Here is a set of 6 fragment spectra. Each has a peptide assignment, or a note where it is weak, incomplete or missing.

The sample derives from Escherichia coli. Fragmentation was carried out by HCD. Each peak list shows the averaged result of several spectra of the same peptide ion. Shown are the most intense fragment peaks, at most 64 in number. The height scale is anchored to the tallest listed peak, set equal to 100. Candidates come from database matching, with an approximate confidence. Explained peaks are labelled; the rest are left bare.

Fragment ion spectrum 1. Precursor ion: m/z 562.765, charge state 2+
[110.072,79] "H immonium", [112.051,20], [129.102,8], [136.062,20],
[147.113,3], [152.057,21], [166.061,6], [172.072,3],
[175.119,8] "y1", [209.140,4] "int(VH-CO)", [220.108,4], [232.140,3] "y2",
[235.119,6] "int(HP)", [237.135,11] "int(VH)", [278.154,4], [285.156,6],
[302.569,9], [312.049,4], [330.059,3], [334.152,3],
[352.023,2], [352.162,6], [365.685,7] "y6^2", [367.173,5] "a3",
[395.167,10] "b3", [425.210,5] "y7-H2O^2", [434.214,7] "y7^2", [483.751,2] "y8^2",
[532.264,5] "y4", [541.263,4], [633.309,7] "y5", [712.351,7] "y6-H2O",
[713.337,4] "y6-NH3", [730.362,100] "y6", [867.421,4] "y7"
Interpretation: [+43.0058]-DVHPTHYGR
Reliability: firm, 99%
Competing matches: nothing close
Chemical formula: C48H69N17O15
Share of listed intensity explained: 68%
Protein: DNA-directed RNA polymerase subunit beta (rpoB, P0A8V2)

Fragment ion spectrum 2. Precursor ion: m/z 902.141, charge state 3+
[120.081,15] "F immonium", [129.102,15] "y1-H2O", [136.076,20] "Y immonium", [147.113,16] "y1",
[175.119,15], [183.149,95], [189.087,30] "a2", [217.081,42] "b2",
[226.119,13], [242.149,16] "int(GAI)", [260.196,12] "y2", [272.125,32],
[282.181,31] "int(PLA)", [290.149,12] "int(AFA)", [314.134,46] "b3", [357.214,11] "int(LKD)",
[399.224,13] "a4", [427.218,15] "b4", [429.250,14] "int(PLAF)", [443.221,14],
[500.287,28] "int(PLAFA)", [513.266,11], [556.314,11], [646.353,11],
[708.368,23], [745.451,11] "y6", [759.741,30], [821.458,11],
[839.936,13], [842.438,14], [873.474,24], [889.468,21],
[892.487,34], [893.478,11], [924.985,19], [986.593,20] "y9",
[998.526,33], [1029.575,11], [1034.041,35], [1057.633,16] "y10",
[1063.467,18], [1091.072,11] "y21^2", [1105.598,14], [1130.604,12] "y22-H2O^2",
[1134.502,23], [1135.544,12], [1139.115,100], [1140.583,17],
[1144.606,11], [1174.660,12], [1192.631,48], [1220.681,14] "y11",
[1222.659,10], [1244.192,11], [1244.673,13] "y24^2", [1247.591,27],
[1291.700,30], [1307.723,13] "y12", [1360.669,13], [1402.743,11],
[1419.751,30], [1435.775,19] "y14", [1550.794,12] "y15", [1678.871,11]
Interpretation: SEPLPLAFAVQ[+0.9840]DGASYAGAILKDELK
Reliability: firm, 99%
Competing matches: nothing close
Chemical formula: C123H194N28O40
Share of listed intensity explained: 35%
Protein: D-alanyl-D-alanine carboxypeptidase DacB (dacB, P24228)

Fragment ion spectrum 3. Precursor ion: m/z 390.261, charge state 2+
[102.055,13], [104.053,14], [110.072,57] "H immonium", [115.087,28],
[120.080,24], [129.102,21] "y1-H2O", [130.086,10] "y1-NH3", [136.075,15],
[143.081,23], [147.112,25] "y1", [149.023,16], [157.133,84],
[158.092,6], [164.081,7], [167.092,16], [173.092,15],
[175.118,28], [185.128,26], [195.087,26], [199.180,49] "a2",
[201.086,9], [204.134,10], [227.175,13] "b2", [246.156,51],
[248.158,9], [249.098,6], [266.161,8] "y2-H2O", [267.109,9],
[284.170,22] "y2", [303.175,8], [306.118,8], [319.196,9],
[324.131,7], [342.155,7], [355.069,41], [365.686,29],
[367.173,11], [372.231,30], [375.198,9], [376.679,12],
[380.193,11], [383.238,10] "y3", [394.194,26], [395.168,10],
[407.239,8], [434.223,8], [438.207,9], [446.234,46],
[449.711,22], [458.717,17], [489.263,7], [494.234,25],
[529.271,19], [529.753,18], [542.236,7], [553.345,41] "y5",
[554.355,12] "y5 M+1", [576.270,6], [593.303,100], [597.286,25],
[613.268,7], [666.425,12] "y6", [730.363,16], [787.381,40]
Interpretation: LLAVVHK
Reliability: firm, 99%
Competing matches: nothing close
Chemical formula: C37H66N10O8
Share of listed intensity explained: 21%
Protein: Ribonuclease toxin YhaV (yhaV, P64594)

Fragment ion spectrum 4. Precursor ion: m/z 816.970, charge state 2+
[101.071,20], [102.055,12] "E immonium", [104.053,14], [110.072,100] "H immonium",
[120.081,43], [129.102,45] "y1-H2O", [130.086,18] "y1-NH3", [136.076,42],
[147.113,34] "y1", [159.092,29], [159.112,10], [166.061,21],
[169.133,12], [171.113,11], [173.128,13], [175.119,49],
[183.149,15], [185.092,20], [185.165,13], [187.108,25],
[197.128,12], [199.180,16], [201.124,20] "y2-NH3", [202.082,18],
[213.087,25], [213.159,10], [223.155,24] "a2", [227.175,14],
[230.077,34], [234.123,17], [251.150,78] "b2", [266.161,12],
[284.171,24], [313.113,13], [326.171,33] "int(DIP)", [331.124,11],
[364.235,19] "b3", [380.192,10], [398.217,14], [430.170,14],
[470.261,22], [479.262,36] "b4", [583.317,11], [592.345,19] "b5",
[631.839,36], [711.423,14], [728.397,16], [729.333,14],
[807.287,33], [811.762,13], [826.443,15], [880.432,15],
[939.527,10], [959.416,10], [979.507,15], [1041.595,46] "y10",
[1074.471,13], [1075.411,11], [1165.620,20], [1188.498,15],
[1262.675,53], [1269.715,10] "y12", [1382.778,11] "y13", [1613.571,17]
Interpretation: LHLDIPLNGELVTAK
Reliability: good, 90%
Competing matches: nothing close
Chemical formula: C74H125N19O22
Share of listed intensity explained: 35%
Protein: Intermembrane phospholipid transporter YhdP (yhdP, P46474)

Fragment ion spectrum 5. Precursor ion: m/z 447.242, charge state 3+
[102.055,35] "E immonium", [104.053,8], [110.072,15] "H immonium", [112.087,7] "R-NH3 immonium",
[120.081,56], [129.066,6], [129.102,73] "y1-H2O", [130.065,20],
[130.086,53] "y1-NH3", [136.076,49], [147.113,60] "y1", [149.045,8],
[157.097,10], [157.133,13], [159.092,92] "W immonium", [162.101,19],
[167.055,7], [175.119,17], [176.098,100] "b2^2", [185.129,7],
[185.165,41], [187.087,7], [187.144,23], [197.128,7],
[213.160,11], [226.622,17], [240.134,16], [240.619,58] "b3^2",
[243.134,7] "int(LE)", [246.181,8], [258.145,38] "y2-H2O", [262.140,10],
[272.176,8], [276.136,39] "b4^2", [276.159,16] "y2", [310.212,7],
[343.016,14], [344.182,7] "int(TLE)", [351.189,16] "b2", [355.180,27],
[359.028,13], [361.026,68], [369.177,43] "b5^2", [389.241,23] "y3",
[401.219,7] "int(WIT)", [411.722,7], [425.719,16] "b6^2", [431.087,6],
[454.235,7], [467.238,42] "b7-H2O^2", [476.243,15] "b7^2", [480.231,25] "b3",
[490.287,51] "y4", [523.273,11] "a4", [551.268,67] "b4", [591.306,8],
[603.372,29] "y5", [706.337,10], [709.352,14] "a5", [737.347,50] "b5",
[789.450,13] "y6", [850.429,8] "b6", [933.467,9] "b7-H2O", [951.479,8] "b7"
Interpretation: RH[+57.0215]EAWITLEK
Reliability: tentative, 50%
Competing matches: [+57.0215]-RHEAWITLEK (tentative, 45%)
Localization is not certain.
Protein: Small ribosomal subunit protein bS1 (rpsA, P0AG67)

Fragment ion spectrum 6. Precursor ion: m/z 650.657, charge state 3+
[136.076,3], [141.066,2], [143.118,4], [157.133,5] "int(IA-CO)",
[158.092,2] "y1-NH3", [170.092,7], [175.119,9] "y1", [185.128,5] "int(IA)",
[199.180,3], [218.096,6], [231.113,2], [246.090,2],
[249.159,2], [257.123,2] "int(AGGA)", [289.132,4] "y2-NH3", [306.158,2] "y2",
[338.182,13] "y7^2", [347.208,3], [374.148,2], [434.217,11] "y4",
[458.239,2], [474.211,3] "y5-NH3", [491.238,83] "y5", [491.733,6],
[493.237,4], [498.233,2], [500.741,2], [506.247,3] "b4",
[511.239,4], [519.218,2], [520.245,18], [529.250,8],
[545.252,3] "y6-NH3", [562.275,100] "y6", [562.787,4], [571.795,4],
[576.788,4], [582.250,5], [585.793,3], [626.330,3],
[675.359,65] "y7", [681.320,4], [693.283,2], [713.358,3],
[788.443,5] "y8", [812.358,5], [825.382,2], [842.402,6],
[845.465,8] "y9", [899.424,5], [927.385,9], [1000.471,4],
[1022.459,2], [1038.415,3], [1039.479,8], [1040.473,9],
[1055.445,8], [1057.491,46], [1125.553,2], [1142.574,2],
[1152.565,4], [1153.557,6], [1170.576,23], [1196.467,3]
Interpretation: VFMQPASE[+57.0215]GTGIIAGGAMR
Reliability: tentative, 50%
Competing matches: VFM[+57.0215]QPASEGTGIIAGGAMR (speculative, 35%); [+57.0215]-VFMQPASEGTGIIAGGAMR (speculative, 15%)
Localization is not certain.
Protein: Small ribosomal subunit protein uS5 (rpsE, P0A7W1)